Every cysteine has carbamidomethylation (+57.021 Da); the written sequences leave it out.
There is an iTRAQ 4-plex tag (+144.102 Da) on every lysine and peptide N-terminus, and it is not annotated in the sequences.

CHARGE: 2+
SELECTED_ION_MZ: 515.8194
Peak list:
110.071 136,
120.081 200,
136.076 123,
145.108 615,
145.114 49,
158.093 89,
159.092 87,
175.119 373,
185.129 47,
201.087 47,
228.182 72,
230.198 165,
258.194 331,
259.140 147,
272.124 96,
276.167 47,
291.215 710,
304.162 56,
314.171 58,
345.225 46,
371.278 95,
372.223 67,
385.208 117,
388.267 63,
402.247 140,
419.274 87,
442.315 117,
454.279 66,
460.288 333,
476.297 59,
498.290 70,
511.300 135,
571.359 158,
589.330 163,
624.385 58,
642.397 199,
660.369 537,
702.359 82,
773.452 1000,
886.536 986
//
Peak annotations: y_1 +R (175.119); y_2 +T (276.167); y_4 +AL (460.288); y_5 +E (589.330); y_6 +A (660.369); y_7 +I (773.452); b_1 +I (258.194); b_2 +I (371.278); b_3 +A (442.315); b_4 +E (571.359); b_5 +A (642.397); y_1-17 (158.093); y_2-17 (259.140); y_3-17 (372.223); b_5-18 (624.385); a_1 (230.198); internal IA (185.129); internal AE (201.087); internal AEA (272.124); internal IAE (314.171); internal IAEA (385.208); whole tag (145.108)
Putative peptide: IIAEALTR, very high
Elemental formula: C43[13C]3H83N12[15N]O13 | Theoretical neutral mass: 1029.6304 Da | Precursor error: -6.0 ppm | Explained intensity: 61% | Neutral mass: 1029.624 Da | Order taken from the database: none

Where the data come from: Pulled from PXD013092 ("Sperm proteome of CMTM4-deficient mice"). Species of origin: Mus musculus. Protease: trypsin. Instrument of acquisition: Q Exactive.